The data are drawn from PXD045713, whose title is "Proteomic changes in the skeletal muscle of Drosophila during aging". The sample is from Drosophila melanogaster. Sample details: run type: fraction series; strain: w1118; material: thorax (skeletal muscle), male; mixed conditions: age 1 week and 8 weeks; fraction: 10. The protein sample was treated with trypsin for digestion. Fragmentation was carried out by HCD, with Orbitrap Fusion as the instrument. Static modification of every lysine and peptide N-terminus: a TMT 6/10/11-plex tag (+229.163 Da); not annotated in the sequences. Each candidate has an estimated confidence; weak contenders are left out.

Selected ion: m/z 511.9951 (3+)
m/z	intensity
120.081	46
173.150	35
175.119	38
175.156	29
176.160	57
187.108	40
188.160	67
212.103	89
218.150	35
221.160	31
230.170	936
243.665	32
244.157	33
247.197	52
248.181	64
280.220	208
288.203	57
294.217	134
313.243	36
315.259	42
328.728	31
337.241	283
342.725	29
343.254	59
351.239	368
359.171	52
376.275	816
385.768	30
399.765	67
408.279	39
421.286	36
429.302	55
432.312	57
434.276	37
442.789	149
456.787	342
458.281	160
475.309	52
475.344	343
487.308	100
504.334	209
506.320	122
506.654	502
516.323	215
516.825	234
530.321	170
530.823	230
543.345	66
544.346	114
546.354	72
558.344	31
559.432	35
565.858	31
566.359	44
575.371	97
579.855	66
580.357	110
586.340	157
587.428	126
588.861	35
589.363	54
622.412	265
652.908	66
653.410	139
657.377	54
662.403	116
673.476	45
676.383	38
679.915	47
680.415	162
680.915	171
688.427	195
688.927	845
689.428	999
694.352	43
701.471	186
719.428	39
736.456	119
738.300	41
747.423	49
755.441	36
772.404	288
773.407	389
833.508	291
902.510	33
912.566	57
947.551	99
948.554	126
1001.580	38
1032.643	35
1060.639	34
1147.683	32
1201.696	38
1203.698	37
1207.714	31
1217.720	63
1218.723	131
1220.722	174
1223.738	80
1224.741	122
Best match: KNPNFVK
Chance of being right: 0.99
Competing matches: none
Mods: only the fixed ones
Error: -0.8 ppm
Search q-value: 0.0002
Source protein: 26S proteasome non-ATPase regulatory subunit 2 (Rpn1, Q9VW54)
Protein positions: 913-919
Stretches of unproven order: none
Fragment matches: 120.081 imm(F), 230.170 tag ion, 294.217 b1^2, 342.725 b2-NH3^2, 351.239 b2^2, 359.171 int. PNF, 376.275 y1, 399.765 b3^2, 456.787 b4^2, 475.344 y2, 506.320 precursor-NH3^3, 530.321 b5^2, 559.432 a1, 579.855 b6^2, 587.428 b1, 622.412 y3, 673.476 a2, 701.471 b2, 719.428 y4-NH3, 736.456 y4, 833.508 y5, 912.566 b4, 947.551 y6